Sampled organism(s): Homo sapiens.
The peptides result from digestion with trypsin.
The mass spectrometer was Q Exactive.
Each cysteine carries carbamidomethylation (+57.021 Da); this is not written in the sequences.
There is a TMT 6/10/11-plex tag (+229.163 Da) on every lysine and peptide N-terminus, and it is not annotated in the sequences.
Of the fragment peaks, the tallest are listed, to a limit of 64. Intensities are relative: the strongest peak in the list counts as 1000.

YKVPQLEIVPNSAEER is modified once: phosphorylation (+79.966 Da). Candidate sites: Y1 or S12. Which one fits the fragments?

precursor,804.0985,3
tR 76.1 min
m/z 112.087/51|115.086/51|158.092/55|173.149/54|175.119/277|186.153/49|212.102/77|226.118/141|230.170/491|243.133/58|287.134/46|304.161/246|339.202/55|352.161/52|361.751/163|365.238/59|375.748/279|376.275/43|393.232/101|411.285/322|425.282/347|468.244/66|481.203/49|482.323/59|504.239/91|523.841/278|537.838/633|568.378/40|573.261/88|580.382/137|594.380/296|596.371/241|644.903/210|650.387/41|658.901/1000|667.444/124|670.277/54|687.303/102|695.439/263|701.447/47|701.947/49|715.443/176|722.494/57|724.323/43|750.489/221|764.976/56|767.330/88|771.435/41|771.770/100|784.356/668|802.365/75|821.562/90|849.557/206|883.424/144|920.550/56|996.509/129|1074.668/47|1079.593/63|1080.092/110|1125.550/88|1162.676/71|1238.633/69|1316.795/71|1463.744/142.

The location is S12: YKVPQLEIVPNS(+79.97)AEER. The signal assigned to b3++ at 425.282, b5++ at 537.838 and b7++ at 658.901 is compatible with S12 and not with Y1.

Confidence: high, 99%
Peak assignments:
- 175.12: y1
- 304.16: y2
- 504.24: y4
- 393.23: b1
- 750.49: b2
- 375.75: b2++
- 849.56: b3
- 425.28: b3++
- 1074.67: b5
- 537.84: b5++
- 594.38: b6++
- 1316.80: b7
- 658.90: b7++
- 715.44: b8++
- 764.98: b9++
- 158.09: y1-NH3
- 287.13: y2-NH3
- 573.26: y5-H3PO4
- 687.30: y6-H3PO4
- 784.36: y7-H3PO4
- 883.42: y8-H3PO4
- 996.51: y9-H3PO4
- 1125.55: y10-H3PO4
- 1238.63: y11-H3PO4
- 724.32: y12-NH3++
- 1463.74: y13-H3PO4
- 650.39: b7-NH3++
- 365.24: a1
- 722.49: a2
- 821.56: a3
- 771.44: prec-H3PO4+++
- 212.10: int(PN)
- 226.12: int(PQ)
- 243.13: int(LE)
- 339.20: int(PQL)
- 468.24: int(PQLE)
- 112.09: imm. R-NH3
- 230.17: tag ion
- 771.77: prec-H3PO4+++ M+1